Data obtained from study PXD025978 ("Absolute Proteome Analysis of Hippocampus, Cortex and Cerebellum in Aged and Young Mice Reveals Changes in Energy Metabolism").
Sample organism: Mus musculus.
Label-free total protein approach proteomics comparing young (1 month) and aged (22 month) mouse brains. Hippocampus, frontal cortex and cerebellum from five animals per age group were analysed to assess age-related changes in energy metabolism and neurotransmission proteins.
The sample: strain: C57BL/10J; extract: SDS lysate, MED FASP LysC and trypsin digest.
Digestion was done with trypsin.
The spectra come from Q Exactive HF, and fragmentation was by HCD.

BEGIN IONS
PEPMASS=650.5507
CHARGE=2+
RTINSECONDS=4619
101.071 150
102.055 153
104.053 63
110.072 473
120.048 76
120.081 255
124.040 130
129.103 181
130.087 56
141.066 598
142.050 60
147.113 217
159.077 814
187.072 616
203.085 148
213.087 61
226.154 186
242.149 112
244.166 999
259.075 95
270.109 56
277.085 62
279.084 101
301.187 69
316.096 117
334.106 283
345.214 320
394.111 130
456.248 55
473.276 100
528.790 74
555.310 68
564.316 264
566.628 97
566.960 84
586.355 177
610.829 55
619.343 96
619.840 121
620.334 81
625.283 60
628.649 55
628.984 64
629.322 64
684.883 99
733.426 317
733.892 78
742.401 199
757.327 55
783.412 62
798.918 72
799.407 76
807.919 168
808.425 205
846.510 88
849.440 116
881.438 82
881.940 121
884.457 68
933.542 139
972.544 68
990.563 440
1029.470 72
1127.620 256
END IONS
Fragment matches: none made
Proposed peptide: unidentified
Neutral mass: 1299.087 Da